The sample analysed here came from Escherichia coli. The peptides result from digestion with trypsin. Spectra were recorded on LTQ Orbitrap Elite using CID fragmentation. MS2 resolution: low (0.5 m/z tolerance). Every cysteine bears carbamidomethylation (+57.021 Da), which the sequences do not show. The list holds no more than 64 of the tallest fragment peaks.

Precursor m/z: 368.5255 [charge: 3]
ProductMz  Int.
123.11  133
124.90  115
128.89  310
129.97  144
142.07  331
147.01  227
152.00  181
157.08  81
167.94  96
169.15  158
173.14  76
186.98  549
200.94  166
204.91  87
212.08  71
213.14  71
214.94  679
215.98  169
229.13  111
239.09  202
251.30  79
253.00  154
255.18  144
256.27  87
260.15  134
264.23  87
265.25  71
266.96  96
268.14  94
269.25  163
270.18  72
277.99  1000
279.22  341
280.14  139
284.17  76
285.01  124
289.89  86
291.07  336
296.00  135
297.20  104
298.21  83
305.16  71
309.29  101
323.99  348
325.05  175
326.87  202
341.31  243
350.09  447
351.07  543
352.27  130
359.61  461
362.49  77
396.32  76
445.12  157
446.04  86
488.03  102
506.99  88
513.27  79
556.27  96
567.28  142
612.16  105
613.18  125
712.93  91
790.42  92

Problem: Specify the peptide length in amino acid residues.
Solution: It has 9 residues.

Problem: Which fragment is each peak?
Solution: y(1) at 147.01, y(2) at 277.99, y(4) at 556.27, y(6) at 790.42, y(6)^3+ at 264.23, y(7)^2+ at 445.12, b(2) at 214.94, y(1)-18 at 128.89, b(3)-18 at 296.00, a(2) at 186.98, p-18^3+ at 362.49

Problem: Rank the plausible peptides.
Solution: LTVPHYDMK (very high)

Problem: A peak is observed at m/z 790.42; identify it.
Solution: The signal at m/z 790.42 corresponds to y(6), namely the last 6 residues (PHYDMK), charge 1+.

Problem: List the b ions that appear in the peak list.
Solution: b2.

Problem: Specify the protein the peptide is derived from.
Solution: 2-amino-4-hydroxy-6-hydroxymethyldihydropteridine pyrophosphokinase (folK, P26281), residues 112 to 120.

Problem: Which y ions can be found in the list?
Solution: y1, y2, y4, y6 and y7.